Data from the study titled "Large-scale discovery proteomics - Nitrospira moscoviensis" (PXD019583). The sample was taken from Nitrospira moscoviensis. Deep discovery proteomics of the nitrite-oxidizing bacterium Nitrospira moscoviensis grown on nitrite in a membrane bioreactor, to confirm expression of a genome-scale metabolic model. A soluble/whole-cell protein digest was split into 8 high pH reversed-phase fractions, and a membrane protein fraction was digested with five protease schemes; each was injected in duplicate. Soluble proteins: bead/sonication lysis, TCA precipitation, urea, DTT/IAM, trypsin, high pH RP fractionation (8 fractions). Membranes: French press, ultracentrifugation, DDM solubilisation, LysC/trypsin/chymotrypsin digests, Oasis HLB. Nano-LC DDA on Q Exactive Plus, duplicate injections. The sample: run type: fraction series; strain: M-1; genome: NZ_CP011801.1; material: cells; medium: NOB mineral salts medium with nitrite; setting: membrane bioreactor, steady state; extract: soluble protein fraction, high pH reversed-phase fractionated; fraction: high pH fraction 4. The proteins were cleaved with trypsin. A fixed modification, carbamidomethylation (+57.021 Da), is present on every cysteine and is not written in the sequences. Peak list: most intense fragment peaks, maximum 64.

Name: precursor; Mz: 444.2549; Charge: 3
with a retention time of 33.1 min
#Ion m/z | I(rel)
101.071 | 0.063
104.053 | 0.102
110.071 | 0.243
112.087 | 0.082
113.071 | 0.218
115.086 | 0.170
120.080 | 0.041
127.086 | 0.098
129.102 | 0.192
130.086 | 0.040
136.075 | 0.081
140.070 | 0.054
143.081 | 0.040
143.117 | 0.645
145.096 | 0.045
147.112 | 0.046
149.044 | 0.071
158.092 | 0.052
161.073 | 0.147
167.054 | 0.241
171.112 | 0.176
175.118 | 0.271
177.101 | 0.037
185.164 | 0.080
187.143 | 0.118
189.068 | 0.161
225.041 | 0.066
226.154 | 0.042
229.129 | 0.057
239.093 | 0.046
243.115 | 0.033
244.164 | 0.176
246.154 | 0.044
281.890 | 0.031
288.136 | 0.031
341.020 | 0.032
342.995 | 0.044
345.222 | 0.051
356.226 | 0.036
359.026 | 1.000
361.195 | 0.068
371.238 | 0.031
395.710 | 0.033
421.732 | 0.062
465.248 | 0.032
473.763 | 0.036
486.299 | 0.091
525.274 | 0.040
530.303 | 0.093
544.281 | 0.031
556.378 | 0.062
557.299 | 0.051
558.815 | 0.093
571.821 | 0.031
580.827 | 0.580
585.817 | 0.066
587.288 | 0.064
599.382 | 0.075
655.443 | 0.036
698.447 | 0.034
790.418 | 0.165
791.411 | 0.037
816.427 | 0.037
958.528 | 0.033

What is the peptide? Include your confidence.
{"AVTLRPNYAVAR": "99%"}

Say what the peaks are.
175.118 = y1 | 246.154 = y2 | 345.222 = y3 | 790.418 = y7 | 395.710 = y7^2+ | 473.763 = y8^2+ | 530.303 = y9^2+ | 580.827 = y10^2+ | 171.112 = b2 | 158.092 = y1-NH3 | 229.129 = y2-NH3 | 465.248 = y8-NH3^2+ | 571.821 = y10-H2O^2+ | 143.117 = a2 | 244.164 = a3 | 371.238 = int. TLR | 112.087 = immonium R-NH3 | 136.075 = immonium Y

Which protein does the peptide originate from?
Uncharacterized protein (NITMOv2_0210, A0A0K2G711), residues 322 to 333.

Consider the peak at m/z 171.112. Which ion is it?
The ion at m/z 171.112 is b2, corresponding to the first 2 residues (AV), charge 1+.